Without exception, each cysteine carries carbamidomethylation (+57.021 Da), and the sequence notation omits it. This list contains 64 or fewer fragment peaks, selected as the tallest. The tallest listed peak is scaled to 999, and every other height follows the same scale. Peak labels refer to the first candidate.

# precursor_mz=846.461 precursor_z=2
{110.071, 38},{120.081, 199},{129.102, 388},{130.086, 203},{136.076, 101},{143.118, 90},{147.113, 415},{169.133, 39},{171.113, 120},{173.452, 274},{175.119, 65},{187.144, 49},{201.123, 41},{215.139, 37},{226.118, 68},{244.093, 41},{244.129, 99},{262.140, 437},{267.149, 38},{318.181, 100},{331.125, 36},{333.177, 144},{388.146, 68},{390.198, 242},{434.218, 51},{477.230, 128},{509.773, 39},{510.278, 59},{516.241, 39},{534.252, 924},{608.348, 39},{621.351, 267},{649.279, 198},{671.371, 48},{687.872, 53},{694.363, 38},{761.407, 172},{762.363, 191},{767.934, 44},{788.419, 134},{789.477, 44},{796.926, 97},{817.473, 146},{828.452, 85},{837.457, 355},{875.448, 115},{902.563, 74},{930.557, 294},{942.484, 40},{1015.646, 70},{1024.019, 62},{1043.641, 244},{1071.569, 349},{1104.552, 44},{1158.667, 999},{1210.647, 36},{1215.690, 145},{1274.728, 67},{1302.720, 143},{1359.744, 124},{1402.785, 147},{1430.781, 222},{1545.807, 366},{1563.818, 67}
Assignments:
imm. F: 120.081
y1-H2O: 129.102
y1-NH3: 130.086
a2: 143.118
y1: 147.113
b2: 171.113
GAD internal: 244.093
y2-H2O: 244.129
y2: 262.140
b3: 318.181
SGAD internal: 331.125
y3: 333.177
y4: 390.198
y5: 477.230
y6-H2O: 516.241
y6: 534.252
b11(2+): 608.348
b5: 621.351
y7: 649.279
b13-H2O(2+): 671.371
y13(2+): 687.872
y14(2+): 761.407
y8: 762.363
y15-NH3(2+): 788.419
a7: 789.477
y15(2+): 796.926
b7: 817.473
precursor-H2O(2+): 837.457
y9: 875.448
a8: 902.563
b8: 930.557
a9: 1015.646
b9: 1043.641
y11: 1071.569
b10: 1158.667
y12-NH3: 1210.647
b11: 1215.690
a12: 1274.728
b12: 1302.720
b13: 1359.744
a14: 1402.785
b14: 1430.781
b15: 1545.807
Proposed peptides:
  VAFFRPVILDGSGADK | confident, 99%
Modifications: none
Elemental formula: C78H122N20O22
Matched intensity: 87%
Bonds covered: 13 of 15
Protein: Phosphate acetyltransferase (pta, A0AA86DY27)
Protein's organism: Sulfurospirillum multivorans

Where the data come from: The study covers Sulfurospirillum multivorans and Sulfurospirillum cavolei NBRC 109482. Experimental condition: material: cells; extract: crude extract, short SDS gel cleanup. Cleaved with trypsin. Spectra were acquired by HCD fragmentation; the instrument was Orbitrap Fusion.